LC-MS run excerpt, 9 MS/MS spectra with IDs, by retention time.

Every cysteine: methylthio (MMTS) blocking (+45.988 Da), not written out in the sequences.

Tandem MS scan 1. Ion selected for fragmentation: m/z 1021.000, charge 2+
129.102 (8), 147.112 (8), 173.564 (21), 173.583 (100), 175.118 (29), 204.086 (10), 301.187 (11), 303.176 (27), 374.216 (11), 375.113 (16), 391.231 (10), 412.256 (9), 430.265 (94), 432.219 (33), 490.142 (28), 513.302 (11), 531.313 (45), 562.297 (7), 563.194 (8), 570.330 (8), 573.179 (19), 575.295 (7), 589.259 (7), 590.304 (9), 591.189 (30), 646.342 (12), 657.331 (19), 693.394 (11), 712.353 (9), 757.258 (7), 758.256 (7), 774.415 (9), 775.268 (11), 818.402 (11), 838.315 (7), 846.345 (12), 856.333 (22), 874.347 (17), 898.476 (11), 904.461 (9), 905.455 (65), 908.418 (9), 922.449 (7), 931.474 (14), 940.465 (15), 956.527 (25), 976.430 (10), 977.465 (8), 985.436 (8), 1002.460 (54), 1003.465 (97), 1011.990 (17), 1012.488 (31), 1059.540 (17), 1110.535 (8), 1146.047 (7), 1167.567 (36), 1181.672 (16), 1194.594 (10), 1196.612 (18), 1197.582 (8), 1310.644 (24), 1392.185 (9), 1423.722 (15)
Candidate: ESSNSLLNHQLSEIDQAR (prob. 0.90)
Intensity explained: 16%
Order not fixed by the main ion series: E1-L6, L7-N8, E13-D15, Q16-A17
Fragment annotation: precursor-NH3++ at 1012.488, y1 at 175.118, b12 at 1310.644, y10 at 1196.612, precursor-H2O++ at 1011.990, y9 at 1059.540, y12 at 1423.722, y8 at 931.474, y3 at 374.216, y7 at 818.402, y16-NH3++ at 904.461, b10 at 1110.535

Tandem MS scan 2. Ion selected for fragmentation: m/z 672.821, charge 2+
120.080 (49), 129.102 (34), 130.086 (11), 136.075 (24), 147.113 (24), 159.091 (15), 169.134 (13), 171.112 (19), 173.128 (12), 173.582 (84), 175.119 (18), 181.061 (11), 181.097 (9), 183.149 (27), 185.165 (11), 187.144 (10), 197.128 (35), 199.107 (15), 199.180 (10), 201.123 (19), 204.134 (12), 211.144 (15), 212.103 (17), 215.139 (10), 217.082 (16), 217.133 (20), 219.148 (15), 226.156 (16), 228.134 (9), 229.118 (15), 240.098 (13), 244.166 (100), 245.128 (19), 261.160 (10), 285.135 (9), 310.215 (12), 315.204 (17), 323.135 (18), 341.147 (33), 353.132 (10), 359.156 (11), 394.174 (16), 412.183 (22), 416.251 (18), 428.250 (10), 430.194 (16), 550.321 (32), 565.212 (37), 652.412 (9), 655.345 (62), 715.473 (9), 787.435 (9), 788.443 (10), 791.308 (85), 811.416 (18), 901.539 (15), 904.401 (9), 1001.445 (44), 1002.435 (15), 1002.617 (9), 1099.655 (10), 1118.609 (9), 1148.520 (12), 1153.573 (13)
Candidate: VPFPIPEPDGCK (prob. 0.99)
Intensity explained: 27%
Order not fixed by the main ion series: V1-P2, P6-E7, P8-D9, G10-C11
Fragment annotation: y7 at 791.308, Imm-F at 120.080, y9 at 1001.445, y5 at 565.212, b2 at 197.128, y1-H2O at 129.102, y1 at 147.113, a2 at 169.134, y10 at 1148.520, y1-NH3 at 130.086, y3 at 353.132, y8 at 904.401

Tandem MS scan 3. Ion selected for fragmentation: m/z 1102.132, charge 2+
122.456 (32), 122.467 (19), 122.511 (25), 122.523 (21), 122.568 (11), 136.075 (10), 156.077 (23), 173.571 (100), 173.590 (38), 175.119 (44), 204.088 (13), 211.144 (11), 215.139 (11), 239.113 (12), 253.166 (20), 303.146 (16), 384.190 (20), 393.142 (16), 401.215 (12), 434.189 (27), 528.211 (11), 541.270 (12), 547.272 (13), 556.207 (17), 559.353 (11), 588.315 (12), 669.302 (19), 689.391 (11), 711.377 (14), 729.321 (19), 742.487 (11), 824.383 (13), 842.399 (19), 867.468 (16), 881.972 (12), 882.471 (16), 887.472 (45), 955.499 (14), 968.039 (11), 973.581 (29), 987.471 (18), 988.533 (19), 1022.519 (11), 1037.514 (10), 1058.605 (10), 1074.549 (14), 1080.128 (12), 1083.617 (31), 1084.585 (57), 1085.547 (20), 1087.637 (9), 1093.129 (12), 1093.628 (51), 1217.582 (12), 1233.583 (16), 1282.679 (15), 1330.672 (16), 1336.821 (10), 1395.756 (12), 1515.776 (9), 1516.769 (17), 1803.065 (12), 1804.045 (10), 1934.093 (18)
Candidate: LRPLLSQLGGTLSPNLAAPER (prob. 0.90)
Intensity explained: 21%
Order not fixed by the main ion series: L1-R2, P3-Q7, G9-S13, P14-A18, P19-E20
Fragment annotation: precursor-NH3++ at 1093.628, y1 at 175.119, b2-NH3 at 253.166, y3-NH3 at 384.190, y19 at 1934.093, y8 at 867.468, y13 at 1282.679, b18 at 1803.065, y14 at 1395.756, precursor-H2O++ at 1093.129, y3 at 401.215, y14-H2O++ at 689.391, b13 at 1336.821

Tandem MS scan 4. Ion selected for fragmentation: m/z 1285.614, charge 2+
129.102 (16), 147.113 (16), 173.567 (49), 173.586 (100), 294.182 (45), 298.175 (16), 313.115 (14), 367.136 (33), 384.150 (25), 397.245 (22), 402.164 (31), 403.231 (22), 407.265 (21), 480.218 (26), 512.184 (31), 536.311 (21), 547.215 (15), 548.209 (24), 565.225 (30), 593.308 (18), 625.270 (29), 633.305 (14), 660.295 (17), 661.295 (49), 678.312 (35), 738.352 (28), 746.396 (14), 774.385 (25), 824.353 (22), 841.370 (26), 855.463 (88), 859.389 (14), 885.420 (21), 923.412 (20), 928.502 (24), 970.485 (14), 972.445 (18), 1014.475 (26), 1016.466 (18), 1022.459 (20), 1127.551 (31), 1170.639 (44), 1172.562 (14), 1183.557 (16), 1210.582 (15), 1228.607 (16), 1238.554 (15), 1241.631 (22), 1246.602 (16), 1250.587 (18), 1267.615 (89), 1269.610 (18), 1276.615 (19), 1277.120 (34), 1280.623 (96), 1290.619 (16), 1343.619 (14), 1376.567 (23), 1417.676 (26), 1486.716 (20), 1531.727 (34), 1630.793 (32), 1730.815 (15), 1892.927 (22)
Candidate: DNTAYLYVVNHPNMDSTVEIFK (prob. 0.99)
Intensity explained: 37%
Order not fixed by the main ion series: D1-A4, N13-V18
Fragment annotation: y11 at 1280.623, y2 at 294.182, b6 at 678.312, y13 at 1531.727, precursor-NH3++ at 1277.120, y14 at 1630.793, b4 at 402.164, b5 at 565.225, b7 at 841.370, y12 at 1417.676, b4-H2O at 384.150, b7-NH3 at 824.353, y16 at 1892.927, y4 at 536.311, y3 at 407.265, b8-NH3 at 923.412, precursor-H2O++ at 1276.615, b6-H2O at 660.295, y1-H2O at 129.102, y10 at 1183.557, b11 at 1290.619, y1 at 147.113, b5-H2O at 547.215, b3-H2O at 313.115

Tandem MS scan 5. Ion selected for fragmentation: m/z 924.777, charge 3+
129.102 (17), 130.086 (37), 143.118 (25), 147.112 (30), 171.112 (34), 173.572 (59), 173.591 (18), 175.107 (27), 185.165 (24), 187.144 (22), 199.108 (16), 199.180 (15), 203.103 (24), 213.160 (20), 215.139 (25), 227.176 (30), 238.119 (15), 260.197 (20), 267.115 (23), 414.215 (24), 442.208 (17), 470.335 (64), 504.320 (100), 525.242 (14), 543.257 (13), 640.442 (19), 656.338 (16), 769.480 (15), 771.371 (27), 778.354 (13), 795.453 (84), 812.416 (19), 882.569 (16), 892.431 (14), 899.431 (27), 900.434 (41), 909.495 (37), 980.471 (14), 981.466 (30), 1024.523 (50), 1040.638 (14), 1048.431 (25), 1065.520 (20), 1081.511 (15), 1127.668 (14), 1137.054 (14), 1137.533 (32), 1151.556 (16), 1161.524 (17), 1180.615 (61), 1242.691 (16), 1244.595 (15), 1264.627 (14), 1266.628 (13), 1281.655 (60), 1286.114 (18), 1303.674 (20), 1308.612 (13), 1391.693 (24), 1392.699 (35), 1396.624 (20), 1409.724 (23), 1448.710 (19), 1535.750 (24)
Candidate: TTPTGWTLDQCIQTGVDNPGHPFIK (prob. 0.90)
Intensity explained: 42%
Order not fixed by the main ion series: P3-D9, Q10-I12, G15-V16, P19-H21, P22-F23
Fragment annotation: y4 at 504.320, y7 at 795.453, y11 at 1180.615, y12 at 1281.655, y9 at 1024.523, y16++ at 900.434, y1-NH3 at 130.086, y8 at 909.495, y13-NH3 at 1392.699, y1 at 147.112, a2 at 175.107, b2 at 203.103, y13 at 1409.724, y2 at 260.197, y1-H2O at 129.102, int PTGW at 442.208, int PTGWTL at 656.338, y12-NH3 at 1264.627, int PTGWT at 543.257
Likely interfering peptide: VLTSGCDSSALEGLPLIK/2 at m/z 924.98, with b2 at 213.160, y4 at 470.335, y6 at 640.442, y7 at 769.480, y8 at 882.569, y10 at 1040.638, y11 at 1127.668, y12 at 1242.691, y13 at 1391.693, y14 at 1448.710, y15 at 1535.750

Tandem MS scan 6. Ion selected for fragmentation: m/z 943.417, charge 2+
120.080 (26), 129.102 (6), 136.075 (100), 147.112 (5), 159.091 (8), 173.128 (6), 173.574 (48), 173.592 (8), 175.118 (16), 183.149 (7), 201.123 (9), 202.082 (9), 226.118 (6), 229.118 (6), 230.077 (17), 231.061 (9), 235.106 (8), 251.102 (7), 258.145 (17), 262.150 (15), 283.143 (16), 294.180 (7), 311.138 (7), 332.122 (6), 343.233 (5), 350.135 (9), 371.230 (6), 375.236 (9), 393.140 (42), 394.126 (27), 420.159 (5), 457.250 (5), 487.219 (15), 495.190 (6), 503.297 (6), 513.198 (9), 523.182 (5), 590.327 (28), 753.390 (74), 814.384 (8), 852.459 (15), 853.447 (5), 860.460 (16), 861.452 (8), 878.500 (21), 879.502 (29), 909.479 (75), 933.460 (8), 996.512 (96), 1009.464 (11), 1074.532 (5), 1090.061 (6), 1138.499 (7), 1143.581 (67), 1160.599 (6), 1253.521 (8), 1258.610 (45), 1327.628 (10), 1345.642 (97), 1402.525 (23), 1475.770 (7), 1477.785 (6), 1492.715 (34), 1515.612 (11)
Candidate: SLGLICDECPIGYTGPR (prob. 0.99)
Intensity explained: 19%
Order not fixed by the main ion series: S1-L2, P10-P16
Fragment annotation: Imm-Y at 136.075, y12 at 1402.525, b3 at 258.145, y1 at 175.118, y8 at 860.460, y9 at 1009.464, y13 at 1515.612, b2 at 201.123, y11 at 1253.521, y10 at 1138.499, b4 at 371.230, a2 at 173.128, a4 at 343.233

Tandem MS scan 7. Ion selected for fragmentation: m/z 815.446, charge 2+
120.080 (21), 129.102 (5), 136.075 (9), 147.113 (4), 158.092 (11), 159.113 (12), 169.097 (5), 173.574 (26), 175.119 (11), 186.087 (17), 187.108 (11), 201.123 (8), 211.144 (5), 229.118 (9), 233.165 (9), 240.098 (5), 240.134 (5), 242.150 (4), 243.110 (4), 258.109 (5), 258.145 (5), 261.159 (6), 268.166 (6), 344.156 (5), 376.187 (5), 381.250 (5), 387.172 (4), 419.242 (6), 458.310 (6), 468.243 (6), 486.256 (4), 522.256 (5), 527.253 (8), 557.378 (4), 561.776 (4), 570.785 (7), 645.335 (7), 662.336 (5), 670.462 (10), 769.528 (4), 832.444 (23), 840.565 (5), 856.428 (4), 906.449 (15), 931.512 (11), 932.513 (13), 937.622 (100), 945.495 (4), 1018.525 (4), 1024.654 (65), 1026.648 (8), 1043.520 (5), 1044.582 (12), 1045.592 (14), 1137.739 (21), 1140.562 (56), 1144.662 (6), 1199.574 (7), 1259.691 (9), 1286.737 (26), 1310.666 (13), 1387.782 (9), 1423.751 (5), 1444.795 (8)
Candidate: NAGTCLSPAVIVGLLR (prob. 0.99)
Intensity explained: 44%
Order not fixed by the main ion series: N1-A2, G13-L15
Fragment annotation: y9 at 937.622, y10 at 1024.654, y12 at 1286.737, y11 at 1137.739, b2 at 186.087, a2 at 158.092, y1 at 175.119, y6 at 670.462, y13 at 1387.782, y14 at 1444.795, int LS at 201.123, y4 at 458.310, int PAV at 268.166, b4 at 344.156, int PAVI at 381.250, int PA at 169.097, y8 at 840.565, y5 at 557.378, b3 at 243.110, y7 at 769.528

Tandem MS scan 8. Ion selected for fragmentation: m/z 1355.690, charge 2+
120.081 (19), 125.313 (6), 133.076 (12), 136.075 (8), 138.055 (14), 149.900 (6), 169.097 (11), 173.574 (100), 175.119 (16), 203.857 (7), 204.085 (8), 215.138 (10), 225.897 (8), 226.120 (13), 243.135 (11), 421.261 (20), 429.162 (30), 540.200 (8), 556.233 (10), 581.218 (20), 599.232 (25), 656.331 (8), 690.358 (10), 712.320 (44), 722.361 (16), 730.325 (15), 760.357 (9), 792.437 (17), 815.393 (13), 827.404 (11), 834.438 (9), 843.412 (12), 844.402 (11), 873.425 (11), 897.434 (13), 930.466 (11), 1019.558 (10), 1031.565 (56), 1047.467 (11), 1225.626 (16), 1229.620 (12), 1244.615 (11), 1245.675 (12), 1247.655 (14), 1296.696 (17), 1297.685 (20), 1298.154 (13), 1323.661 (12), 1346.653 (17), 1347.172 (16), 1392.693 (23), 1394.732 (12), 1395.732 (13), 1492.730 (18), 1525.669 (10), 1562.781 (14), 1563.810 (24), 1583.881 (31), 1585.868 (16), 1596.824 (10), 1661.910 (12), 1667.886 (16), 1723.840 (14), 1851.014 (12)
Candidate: [Gln->pyro-Glu]-QDTTSTIISIASNVAGHPLVWDFVR (prob. 0.99)
Intensity explained: 31%
Order not fixed by the main ion series: Q1-T4, S5-I7, S9-I10, S12-V14, A15-H17, P18-V20, W21-D22, F23-V24
Fragment annotation: y8 at 1031.565, b7-H2O at 712.320, b4 at 429.162, b6-H2O at 599.232, y3 at 421.261, Imm-F at 120.081, y11 at 1296.696, y5 at 722.361, y1 at 175.119, precursor-NH3++ at 1347.172, y15 at 1667.886, b7 at 730.325, b8 at 843.412, y14 at 1596.824, y15++ at 834.438

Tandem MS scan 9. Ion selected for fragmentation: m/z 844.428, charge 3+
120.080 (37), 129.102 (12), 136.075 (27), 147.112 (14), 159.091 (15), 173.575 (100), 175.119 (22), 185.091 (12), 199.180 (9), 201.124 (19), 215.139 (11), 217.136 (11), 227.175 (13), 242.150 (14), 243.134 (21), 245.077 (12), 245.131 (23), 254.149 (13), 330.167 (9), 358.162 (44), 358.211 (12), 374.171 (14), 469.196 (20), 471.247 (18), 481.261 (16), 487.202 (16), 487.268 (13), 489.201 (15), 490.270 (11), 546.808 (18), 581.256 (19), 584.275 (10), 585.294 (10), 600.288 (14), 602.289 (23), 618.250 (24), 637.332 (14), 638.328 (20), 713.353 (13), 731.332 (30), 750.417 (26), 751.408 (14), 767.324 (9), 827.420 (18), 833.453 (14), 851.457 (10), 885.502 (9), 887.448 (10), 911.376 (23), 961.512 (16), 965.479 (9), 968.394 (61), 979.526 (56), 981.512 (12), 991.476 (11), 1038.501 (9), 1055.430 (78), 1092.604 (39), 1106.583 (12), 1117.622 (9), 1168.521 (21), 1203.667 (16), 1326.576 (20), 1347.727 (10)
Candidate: DIVHTAITQIISALSGGSADLCGSR (prob. 0.99)
Intensity explained: 39%
Order not fixed by the main ion series: D1-A6, S12-A13, G17-S18, A19-D20, L21-S24
Fragment annotation: y11 at 1055.430, y10 at 968.394, b9 at 979.526, b10 at 1092.604, b7 at 750.417, y9 at 911.376, y1 at 175.119, y12 at 1168.521, y14 at 1326.576, y5 at 581.256, a2 at 201.124, b10++ at 546.808, b9-H2O++ at 481.261, b9-H2O at 961.512, b6 at 637.332, b8-H2O at 833.453, b9++ at 490.270, b8 at 851.457, y7 at 767.324

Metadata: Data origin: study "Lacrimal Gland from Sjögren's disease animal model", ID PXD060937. Sampled organism(s): Mus musculus. Experimental condition: material: lacrimal gland; strain: NOR/LtJ (NOD-derived); health: Sjögren's disease model (dry eye); time: 38 weeks of age; extract: urea lysate, S-Trap tryptic digest. Digestion: trypsin. MS2 spectra: HCD, acquired on Orbitrap Fusion ETD.